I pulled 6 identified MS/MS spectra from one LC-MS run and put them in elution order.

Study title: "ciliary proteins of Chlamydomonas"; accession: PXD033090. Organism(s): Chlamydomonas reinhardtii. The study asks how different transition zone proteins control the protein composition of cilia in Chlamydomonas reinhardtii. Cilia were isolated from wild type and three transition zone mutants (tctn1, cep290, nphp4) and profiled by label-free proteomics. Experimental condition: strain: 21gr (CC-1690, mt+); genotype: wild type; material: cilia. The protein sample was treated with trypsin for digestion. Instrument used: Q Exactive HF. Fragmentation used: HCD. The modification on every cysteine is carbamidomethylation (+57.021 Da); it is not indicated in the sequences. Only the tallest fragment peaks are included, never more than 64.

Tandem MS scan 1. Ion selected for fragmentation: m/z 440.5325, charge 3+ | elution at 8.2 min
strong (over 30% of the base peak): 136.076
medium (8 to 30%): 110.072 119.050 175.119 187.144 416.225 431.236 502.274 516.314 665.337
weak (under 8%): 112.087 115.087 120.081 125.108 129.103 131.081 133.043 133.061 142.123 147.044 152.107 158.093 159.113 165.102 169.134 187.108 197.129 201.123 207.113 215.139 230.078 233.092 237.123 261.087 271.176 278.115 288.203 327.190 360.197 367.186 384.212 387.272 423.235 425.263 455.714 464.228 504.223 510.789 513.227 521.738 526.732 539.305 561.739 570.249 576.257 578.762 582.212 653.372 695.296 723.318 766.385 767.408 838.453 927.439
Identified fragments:
- y1, 175.119
- y2, 288.203
- y3, 387.272
- y4, 516.314
- y5, 653.372
- y5++, 327.190
- y6++, 384.212
- y7, 927.439
- y7++, 464.228
- y8++, 521.738
- y9++, 578.762
- b2, 278.115
- y1-NH3, 158.093
- y2-NH3, 271.176
- y7-NH3++, 455.714
- y8-NH3++, 513.227
- y9-NH3++, 570.249
- b2-NH3, 261.087
- int. ND, 230.078
- Imm-H, 110.072
- Imm-R-NH3, 112.087
- Imm-C(cam), 133.043
- Imm-Y, 136.076
Likeliest peptide: YNDCNHEVLR
Confidence: very high, 99%
Alternatives: none
Modifications: only the fixed ones
Theoretical neutral mass: 1318.5724 Da
Matched intensity: 52%
Source protein: Uncharacterized protein (CHLRE_01g017650v5, A0A2K3E5X9)
Precursor neutral mass: 1318.576 Da
Order taken from the database: none
Probably mixed in: LTYAAGQR/2 at m/z 440.24, with b2 215.139, y3 360.197, y4 431.236, y5 502.274, y6 665.337, y7 766.385

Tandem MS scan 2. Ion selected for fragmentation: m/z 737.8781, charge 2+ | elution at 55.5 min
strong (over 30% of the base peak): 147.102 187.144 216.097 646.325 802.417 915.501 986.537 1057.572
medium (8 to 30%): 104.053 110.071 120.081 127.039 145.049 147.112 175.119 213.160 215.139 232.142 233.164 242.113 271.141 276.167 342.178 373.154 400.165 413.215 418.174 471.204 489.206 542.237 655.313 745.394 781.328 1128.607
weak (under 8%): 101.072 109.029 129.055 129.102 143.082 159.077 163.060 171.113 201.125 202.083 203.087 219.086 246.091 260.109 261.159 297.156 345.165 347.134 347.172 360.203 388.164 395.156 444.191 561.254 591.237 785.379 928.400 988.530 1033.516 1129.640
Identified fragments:
- y1, 175.119
- y2, 232.142
- y3, 360.203
- y6, 646.325
- y7, 745.394
- y8, 802.417
- y9, 915.501
- y10, 986.537
- y11, 1057.572
- y12, 1128.607
- b2, 159.077
- b3, 216.097
- b4, 347.134
- b5, 418.174
- b6, 489.206
- y8-NH3, 785.379
- b5-H2O, 400.165
- b6-H2O, 471.204
- b7-H2O, 542.237
- int. AA, 143.082
- int. LG, 171.113
- int. MA, 203.087
- int. GGM, 246.091
- int. GVGQ, 342.178
- Imm-Q, 101.072
- Imm-M, 104.053
Likeliest peptide: TGGMAAALGVGQTQGR
Confidence: very high, 99%
Alternatives: none
Modifications: none
Theoretical neutral mass: 1473.7358 Da
Matched intensity: 56%
Source protein: EML-like second beta-propeller domain-containing protein (CHLRE_06g303400v5, A0A2K3DR49)
Precursor neutral mass: 1473.742 Da
Order taken from the database: T1-G2, G11-T13

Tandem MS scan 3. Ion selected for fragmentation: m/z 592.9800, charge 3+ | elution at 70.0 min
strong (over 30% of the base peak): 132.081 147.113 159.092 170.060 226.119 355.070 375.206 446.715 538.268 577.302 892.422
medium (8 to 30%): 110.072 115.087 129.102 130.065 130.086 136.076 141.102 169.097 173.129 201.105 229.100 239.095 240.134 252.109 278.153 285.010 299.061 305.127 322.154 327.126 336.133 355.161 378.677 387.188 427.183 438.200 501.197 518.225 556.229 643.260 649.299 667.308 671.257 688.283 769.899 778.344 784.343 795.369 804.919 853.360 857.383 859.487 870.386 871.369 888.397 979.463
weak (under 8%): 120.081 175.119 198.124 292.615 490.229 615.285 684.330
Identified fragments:
- y1, 175.119
- y10++, 577.302
- y15++, 804.919
- b2, 169.097
- b3, 240.134
- a2, 141.102
Likeliest peptide: APAAVVDPLAPEEEGRR
Confidence: high, 90%
Alternatives: none
Modifications: none
Theoretical neutral mass: 1775.9166 Da
Matched intensity: 12%
Source protein: Uncharacterized protein (CHLRE_01g025400v5, A0A2K3E6E5)
Precursor neutral mass: 1775.918 Da
Order taken from the database: A1-P2, A4-D7, P8-R16
Probably mixed in: WYNHSLSPQEYPMK/3 at m/z 593.94, with y1 147.113, y2 278.153, y3 375.206, y4 538.268, y5 667.308, b5 688.283, y6 795.369, b7 888.397, y7 892.422

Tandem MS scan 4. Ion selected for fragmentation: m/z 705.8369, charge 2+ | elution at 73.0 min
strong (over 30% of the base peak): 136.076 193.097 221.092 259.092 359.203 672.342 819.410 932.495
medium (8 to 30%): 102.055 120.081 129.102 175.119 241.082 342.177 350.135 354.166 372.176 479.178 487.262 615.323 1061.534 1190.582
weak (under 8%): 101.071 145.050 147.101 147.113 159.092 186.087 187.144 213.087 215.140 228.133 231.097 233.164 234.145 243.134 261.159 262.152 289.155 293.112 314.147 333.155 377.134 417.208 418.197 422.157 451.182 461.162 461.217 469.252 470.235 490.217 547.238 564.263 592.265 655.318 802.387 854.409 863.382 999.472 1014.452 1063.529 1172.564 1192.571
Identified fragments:
- y1, 175.119
- y2, 262.152
- y3, 359.203
- y4, 487.262
- y5, 615.323
- y6, 672.342
- y7, 819.410
- y8, 932.495
- y9, 1061.534
- y10, 1190.582
- b2, 221.092
- b3, 350.135
- b4, 479.178
- b5, 592.265
- y3-NH3, 342.177
- y4-H2O, 469.252
- y4-NH3, 470.235
- y6-NH3, 655.318
- y7-NH3, 802.387
- y10-H2O, 1172.564
- b4-H2O, 461.162
- a2, 193.097
- a4, 451.182
- a5, 564.263
- int. GQ, 186.087
- int. EL-CO, 215.140
- int. EE-CO, 231.097
- int. LF-CO, 233.164
- int. EE-H2O, 241.082
- int. EL, 243.134
- int. EE, 259.092
- int. LF, 261.159
- int. YE, 293.112
- int. GQQ, 314.147
- int. FGQ, 333.155
- int. EEL-H2O, 354.166
- int. EEL, 372.176
- int. YEE, 422.157
- int. FGQQ, 461.217
- Imm-Q, 101.071
- Imm-E, 102.055
- Imm-F, 120.081
- Imm-Y, 136.076
Likeliest peptide: GYEELFGQQPSR
Confidence: very high, 99%
Alternatives: none
Modifications: none
Theoretical neutral mass: 1409.6575 Da
Matched intensity: 89%
Source protein: AAA+ ATPase domain-containing protein (CHLRE_02g107050v5, A0A2K3E2P7)
Precursor neutral mass: 1409.659 Da
Order taken from the database: G1-Y2

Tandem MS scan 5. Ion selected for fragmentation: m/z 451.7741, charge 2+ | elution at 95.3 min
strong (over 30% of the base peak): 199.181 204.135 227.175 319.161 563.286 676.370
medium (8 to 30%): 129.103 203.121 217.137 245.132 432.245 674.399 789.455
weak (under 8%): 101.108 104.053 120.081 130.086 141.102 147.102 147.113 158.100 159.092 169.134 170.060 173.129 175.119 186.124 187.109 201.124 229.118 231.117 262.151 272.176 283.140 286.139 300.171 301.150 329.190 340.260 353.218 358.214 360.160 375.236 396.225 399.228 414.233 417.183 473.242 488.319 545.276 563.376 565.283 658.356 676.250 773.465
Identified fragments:
- y1, 147.113
- y2, 204.135
- y3, 319.161
- y4, 432.245
- y5, 563.286
- y6, 676.370
- y7, 789.455
- b2, 227.175
- b3, 340.260
- y1-H2O, 129.103
- y1-NH3, 130.086
- y2-H2O, 186.124
- y2-NH3, 187.109
- y3-H2O, 301.150
- y4-H2O, 414.233
- y5-H2O, 545.276
- y6-H2O, 658.356
- a2, 199.181
- int. LD-CO, 201.124
- int. IM-CO, 217.137
- int. LD, 229.118
- int. IM, 245.132
- int. LDG, 286.139
- int. LIM, 358.214
- int. MLD, 360.160
- int. MLDG, 417.183
- int. IMLD, 473.242
- Imm-K, 101.108
- Imm-M, 104.053
Likeliest peptide: LLIMLDGK
Confidence: very high, 99%
Alternatives: none
Modifications: none
Theoretical neutral mass: 901.5307 Da
Matched intensity: 83%
Precursor neutral mass: 901.534 Da
Order taken from the database: none

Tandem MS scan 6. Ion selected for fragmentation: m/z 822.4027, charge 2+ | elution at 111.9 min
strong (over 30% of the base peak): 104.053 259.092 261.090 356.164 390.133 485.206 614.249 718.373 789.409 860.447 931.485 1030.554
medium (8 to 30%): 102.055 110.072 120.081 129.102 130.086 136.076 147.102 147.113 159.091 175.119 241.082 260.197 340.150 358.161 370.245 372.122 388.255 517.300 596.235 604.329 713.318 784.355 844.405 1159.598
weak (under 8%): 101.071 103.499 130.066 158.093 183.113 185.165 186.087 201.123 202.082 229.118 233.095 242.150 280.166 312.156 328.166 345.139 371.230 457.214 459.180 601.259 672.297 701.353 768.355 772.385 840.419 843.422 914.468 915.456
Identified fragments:
- y1, 147.113
- y2, 260.197
- y3, 388.255
- y4, 517.300
- y5, 604.329
- y6, 718.373
- y7, 789.409
- y8, 860.447
- y9, 931.485
- y10, 1030.554
- y11, 1159.598
- b3, 356.164
- b4, 485.206
- b5, 614.249
- b6, 713.318
- b7, 784.355
- y1-H2O, 129.102
- y1-NH3, 130.086
- y3-H2O, 370.245
- y3-NH3, 371.230
- y6-NH3, 701.353
- y7-NH3, 772.385
- y8-NH3, 843.422
- b5-H2O, 596.235
- a3, 328.166
- a4, 457.214
- int. AN-CO, 158.093
- int. AN, 186.087
- int. EV-CO, 201.123
- int. NS, 202.082
- int. EV, 229.118
- int. ME-CO, 233.095
- int. EE-H2O, 241.082
- int. QI, 242.150
- int. EE, 259.092
- int. ME, 261.090
- int. EEV-H2O, 340.150
- int. SEQ, 345.139
- int. EEV, 358.161
- int. MEE-H2O, 372.122
- int. MEE, 390.133
- int. NSEQ, 459.180
- Imm-Q, 101.071
- Imm-E, 102.055
- Imm-M, 104.053
Likeliest peptide: (pyro)-QLMEEVAAANSEQIK
Confidence: very high, 99%
Alternatives: none
Modifications: cyclisation to pyroglutamate on the N-terminus
Theoretical neutral mass: 1642.7872 Da
Matched intensity: 87%
Source protein: Cilia- and flagella-associated protein 45 (CFAP45, A8I9E8)
Precursor neutral mass: 1642.791 Da
Order taken from the database: Q1-M3